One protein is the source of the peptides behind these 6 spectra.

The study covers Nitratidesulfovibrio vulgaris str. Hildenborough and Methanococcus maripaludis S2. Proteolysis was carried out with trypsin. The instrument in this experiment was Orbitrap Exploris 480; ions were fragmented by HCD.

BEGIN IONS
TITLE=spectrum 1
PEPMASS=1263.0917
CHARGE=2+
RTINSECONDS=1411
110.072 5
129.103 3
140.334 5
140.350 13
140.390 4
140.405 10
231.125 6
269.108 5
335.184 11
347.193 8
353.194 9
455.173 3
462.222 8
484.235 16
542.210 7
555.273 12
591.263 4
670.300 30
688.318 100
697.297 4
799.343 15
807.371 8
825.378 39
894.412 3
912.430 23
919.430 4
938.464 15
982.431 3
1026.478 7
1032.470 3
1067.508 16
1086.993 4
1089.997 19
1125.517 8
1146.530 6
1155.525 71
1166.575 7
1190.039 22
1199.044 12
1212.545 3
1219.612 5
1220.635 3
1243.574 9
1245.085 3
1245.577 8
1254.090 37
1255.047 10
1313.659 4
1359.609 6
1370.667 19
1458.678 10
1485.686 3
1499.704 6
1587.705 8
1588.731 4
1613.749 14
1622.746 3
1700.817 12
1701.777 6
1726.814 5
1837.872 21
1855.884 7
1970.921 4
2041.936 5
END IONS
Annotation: 688.318 -> y6 | 1155.525 -> b10 | 825.378 -> y7 | 1254.090 -> precursor-18^2 | 670.300 -> b6 | 912.430 -> b8 | 1190.039 -> b21^2 | 1837.872 -> b16 | 1089.997 -> b19^2 | 1370.667 -> y12 | 1067.508 -> y9 | 484.235 -> b4 | 799.343 -> b7 | 938.464 -> y8 | 1613.749 -> y14 | 555.273 -> b5 | 1700.817 -> b15 | 335.184 -> b3-18 | 1458.678 -> b13 | 353.194 -> b3 | 1125.517 -> b20^2 | 807.371 -> y14^2 | 347.193 -> y3 | 1587.705 -> b14 | 462.222 -> y4 | 1166.575 -> y10 | 1026.478 -> b9 | 1855.884 -> y16 | 542.210 -> internal PEDAE | 1359.609 -> b12 | 1146.530 -> y20-18^2 | 1499.704 -> y13 | 1726.814 -> y15 | 2041.936 -> y18 | 110.072 -> Imm-H | 269.108 -> internal HM | 1313.659 -> y11 | 591.263 -> y5 | 1086.993 -> y19^2 | 919.430 -> b16^2 | 1970.921 -> y17 | 129.103 -> y1-18 | 455.173 -> internal HMAD | 1032.470 -> b18^2 | 1212.545 -> b11 | 894.412 -> b8-18
ID: SKHMADEINEGFVEIHPEDAEK, 98%

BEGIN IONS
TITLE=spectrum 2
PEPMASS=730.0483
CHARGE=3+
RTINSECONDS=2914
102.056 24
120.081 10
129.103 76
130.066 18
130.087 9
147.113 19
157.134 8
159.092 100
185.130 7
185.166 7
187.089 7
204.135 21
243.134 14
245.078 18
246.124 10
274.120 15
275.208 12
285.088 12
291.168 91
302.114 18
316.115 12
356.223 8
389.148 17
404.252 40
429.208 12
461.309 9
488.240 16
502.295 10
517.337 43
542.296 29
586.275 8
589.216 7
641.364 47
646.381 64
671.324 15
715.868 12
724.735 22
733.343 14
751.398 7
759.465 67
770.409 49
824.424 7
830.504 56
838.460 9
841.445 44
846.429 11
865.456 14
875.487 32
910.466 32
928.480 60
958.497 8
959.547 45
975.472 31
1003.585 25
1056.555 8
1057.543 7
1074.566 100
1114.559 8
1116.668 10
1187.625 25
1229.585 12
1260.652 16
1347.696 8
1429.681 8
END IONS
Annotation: 1074.566 -> y10 | 159.092 -> Imm-W | 291.168 -> y3 | 129.103 -> y1-18 | 759.465 -> y7 | 646.381 -> y6 | 928.480 -> b9 | 830.504 -> y8 | 770.409 -> b7 | 641.364 -> b6 | 959.547 -> y9 | 841.445 -> b8 | 517.337 -> y5 | 404.252 -> y4 | 910.466 -> b9-18 | 542.296 -> b5 | 102.056 -> Imm-E | 204.135 -> y2 | 147.113 -> y1 | 302.114 -> internal WD | 245.078 -> internal DE | 389.148 -> internal SWD | 1260.652 -> y11 | 274.120 -> internal SW | 243.134 -> internal EL | 1229.585 -> b11 | 316.115 -> internal DEA | 429.208 -> b4 | 246.124 -> internal SW-28 | 130.087 -> y1-17 | 1114.559 -> b10 | 1056.555 -> y10-18 | 356.223 -> internal LEL | 1347.696 -> y12 | 157.134 -> internal AL-28 | 1057.543 -> y10-17 | 824.424 -> b8-17 | 185.130 -> internal AL
ID: KNGELVEASWDEALELISGK, 85% or KNGELVEASWDEAIELISGK, 15%
The I/L forms fit the peaks equally well.
Looks chimeric with: QRWDFIEVLKDALDSVKK, 3+, precursor 730.74. Ions: 275.208 -> y2 | 461.309 -> y4 | 586.275 -> b4 | 733.343 -> b5 | 846.429 -> b6 | 875.487 -> y8 | 975.472 -> b7 | 1003.585 -> y9 | 1116.668 -> y10 | 1187.625 -> b9

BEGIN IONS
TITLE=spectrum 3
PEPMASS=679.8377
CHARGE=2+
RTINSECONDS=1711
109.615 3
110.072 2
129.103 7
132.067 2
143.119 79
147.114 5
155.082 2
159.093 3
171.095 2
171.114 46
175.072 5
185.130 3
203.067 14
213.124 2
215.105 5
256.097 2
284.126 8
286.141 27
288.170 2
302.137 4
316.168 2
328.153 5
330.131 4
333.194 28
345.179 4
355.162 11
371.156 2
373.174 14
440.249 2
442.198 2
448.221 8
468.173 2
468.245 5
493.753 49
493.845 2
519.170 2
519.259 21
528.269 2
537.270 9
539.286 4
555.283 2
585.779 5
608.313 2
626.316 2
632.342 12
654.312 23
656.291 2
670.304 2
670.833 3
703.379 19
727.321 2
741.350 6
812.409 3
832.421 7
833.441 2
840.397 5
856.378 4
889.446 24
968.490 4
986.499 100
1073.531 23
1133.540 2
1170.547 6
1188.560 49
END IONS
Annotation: 986.499 -> y9 | 143.119 -> a2 | 493.753 -> y9^2 | 1188.560 -> y11 | 171.114 -> b2 | 333.194 -> y2 | 286.141 -> b3 | 889.446 -> y8 | 1073.531 -> y10 | 519.259 -> y4 | 703.379 -> y6 | 203.067 -> internal DS | 373.174 -> b4 | 632.342 -> y5 | 355.162 -> b4-18 | 537.270 -> y10^2 | 448.221 -> y3 | 284.126 -> internal PGE | 832.421 -> y7 | 129.103 -> y1-18 | 1170.547 -> y11-18 | 585.779 -> y11-18^2 | 147.114 -> y1 | 215.105 -> internal VD | 468.245 -> internal PGEAI | 175.072 -> internal DS-28 | 302.137 -> internal VDS | 968.490 -> y9-18 | 539.286 -> internal PGEAIA | 345.179 -> a4 | 185.130 -> internal AI | 159.093 -> Imm-W | 670.833 -> precursor-18^2 | 316.168 -> y2-17 | 371.156 -> internal SPGE | 528.269 -> y10-18^2 | 155.082 -> internal PG | 656.291 -> b7
ID: AVDSPGEAIADWK, 99%

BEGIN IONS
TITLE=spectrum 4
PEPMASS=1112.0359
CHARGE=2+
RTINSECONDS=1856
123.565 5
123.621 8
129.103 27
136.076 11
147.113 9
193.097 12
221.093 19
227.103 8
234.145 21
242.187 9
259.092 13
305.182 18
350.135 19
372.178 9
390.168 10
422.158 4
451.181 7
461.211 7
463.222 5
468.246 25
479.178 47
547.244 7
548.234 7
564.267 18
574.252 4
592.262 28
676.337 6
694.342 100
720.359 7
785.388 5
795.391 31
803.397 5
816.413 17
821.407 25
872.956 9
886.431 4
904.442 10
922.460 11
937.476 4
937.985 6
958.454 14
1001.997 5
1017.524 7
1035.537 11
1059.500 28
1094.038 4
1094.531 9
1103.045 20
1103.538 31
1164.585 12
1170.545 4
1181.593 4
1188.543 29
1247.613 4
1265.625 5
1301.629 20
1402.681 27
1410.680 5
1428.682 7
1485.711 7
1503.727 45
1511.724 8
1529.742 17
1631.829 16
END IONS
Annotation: 694.342 -> y6 | 479.178 -> b4 | 1503.727 -> y13 | 795.391 -> y7 | 1103.538 -> precursor-18^2 13C | 1188.543 -> y10 | 1059.500 -> y9 | 592.262 -> b5 | 129.103 -> y1-18 | 1402.681 -> y12 | 821.407 -> b7 | 468.246 -> y4 | 234.145 -> y2 | 1103.045 -> precursor-18^2 | 1301.629 -> y11 | 221.093 -> b2 | 350.135 -> b3 | 305.182 -> y3 | 564.267 -> a5 | 1529.742 -> b13 | 816.413 -> y14^2 | 1631.829 -> y14 | 958.454 -> y8 | 259.092 -> internal EE | 193.097 -> a2 | 1164.585 -> b10 | 1035.537 -> b9 | 136.076 -> Imm-Y | 922.460 -> b8 | 904.442 -> b8-18 | 390.168 -> internal PEY | 872.956 -> y15^2 | 242.187 -> internal LK | 372.178 -> internal EEL | 147.113 -> y1 | 227.103 -> internal PE | 1511.724 -> b13-18 | 1485.711 -> y13-18 | 548.234 -> internal PEYAS | 1428.682 -> b12 | 1017.524 -> b9-18 | 451.181 -> a4 | 720.359 -> b6 | 937.985 -> y16^2 13C | 676.337 -> y6-18 | 1265.625 -> b11 | 803.397 -> b7-18 | 1001.997 -> y17^2 | 463.222 -> internal TYTP | 1410.680 -> b12-18 | 937.476 -> y16^2 | 574.252 -> b5-18 | 1247.613 -> b11-18 | 1170.545 -> y10-18 | 422.158 -> internal YEE
ID: GYEELKTTLETYTPEYASK, 90%

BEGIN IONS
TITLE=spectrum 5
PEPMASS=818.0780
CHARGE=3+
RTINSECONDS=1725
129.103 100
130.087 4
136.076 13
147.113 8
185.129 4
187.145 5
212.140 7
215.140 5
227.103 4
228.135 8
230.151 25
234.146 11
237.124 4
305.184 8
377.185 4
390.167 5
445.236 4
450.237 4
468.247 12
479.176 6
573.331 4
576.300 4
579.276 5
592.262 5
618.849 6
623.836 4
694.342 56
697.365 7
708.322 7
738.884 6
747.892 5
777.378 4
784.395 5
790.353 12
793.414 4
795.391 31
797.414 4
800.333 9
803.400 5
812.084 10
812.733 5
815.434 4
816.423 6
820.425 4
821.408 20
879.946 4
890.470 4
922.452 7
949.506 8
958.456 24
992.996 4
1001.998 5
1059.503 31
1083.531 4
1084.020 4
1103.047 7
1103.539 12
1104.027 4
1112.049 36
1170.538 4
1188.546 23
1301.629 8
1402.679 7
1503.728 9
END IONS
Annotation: 129.103 -> y1-18 | 694.342 -> y6 | 1112.049 -> y19^2 | 1059.503 -> y9 | 795.391 -> y7 | 230.151 -> b2 | 958.456 -> y8 | 1188.546 -> y10 | 821.408 -> b7 | 136.076 -> Imm-Y | 468.247 -> y4 | 1103.539 -> y19-17^2 | 234.146 -> y2 | 1503.728 -> y13 | 305.184 -> y3 | 1301.629 -> y11 | 949.506 -> b8 | 147.113 -> y1 | 212.140 -> b2-18 | 708.322 -> b6 | 697.365 -> b12^2 | 1402.679 -> y12 | 1103.047 -> y19-18^2 | 479.176 -> internal GYEE | 738.884 -> b13-18^2 | 747.892 -> b13^2 | 187.145 -> internal TL-28 | 215.140 -> internal TL | 803.400 -> b7-18 | 390.167 -> internal PEY | 579.276 -> b5 | 1001.998 -> y17^2 | 784.395 -> y20^3 | 820.425 -> b14-18^2 | 879.946 -> b15^2 | 777.378 -> y7-18 | 1170.538 -> y10-18 | 227.103 -> internal PE | 450.237 -> b4 | 992.996 -> b17^2 | 130.087 -> y1-17 | 576.300 -> b10^2 | 793.414 -> a7 | 623.836 -> b11-18^2 | 1083.531 -> y18^2
ID: TKGYEELKTTLETYTPEYASK, 99%

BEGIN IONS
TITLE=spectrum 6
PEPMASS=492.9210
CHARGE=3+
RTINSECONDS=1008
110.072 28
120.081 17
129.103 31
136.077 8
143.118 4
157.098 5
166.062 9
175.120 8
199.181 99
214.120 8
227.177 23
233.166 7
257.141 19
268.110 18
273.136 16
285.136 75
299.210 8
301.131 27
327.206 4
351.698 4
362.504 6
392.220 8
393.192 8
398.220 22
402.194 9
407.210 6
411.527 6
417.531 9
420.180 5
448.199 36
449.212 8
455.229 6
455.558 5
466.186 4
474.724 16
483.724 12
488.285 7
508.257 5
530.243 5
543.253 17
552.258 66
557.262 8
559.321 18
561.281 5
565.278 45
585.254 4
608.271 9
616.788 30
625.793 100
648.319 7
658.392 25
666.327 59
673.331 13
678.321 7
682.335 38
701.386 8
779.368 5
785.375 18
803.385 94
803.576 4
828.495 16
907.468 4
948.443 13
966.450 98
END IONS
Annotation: 625.793 -> y10^2 | 199.181 -> a2 | 966.450 -> y8 | 803.385 -> y7 | 285.136 -> internal FH | 552.258 -> y9^2 | 666.327 -> y6 | 565.278 -> y5 | 682.335 -> y11^2 | 448.199 -> internal FHY | 616.788 -> y10-18^2 | 110.072 -> Imm-H | 301.131 -> internal HY | 227.177 -> b2 | 398.220 -> internal IFH | 257.141 -> internal FH-28 | 785.375 -> y7-18 | 543.253 -> y9-18^2 | 120.081 -> Imm-F | 273.136 -> internal HY-28 | 474.724 -> y8-18^2 | 673.331 -> y11-18^2 | 948.443 -> y8-18 | 483.724 -> y8^2 | 402.194 -> y7^2 | 417.531 -> y10^3 | 393.192 -> y7-18^2 | 175.120 -> y1 | 136.077 -> Imm-Y | 648.319 -> y6-18 | 407.210 -> y3 | 508.257 -> y4 | 561.281 -> internal IFHY
ID: IIFHYHTGTMTR, 99%
Looks chimeric with: GVGLVAGNVAK, 2+, precursor 492.80. Ions: 157.098 -> b2 | 214.120 -> b3 | 327.206 -> b4 | 488.285 -> y5 | 559.321 -> y6 | 658.392 -> y7 | 828.495 -> y9

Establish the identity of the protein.
F420-dependent formate dehydrogenase 1 subunit alpha (fdhA1, Q6LXQ1, Methanococcus maripaludis).

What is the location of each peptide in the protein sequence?
KNGELVEASWDEALELISGK (68-87), TKGYEELKTTLETYTPEYASK (241-261), GYEELKTTLETYTPEYASK (243-261), AVDSPGEAIADWK (456-468), IIFHYHTGTMTR (569-580), SKHMADEINEGFVEIHPEDAEK (582-603).

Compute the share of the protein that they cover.
Out of 674 residues, 88; that is 13%.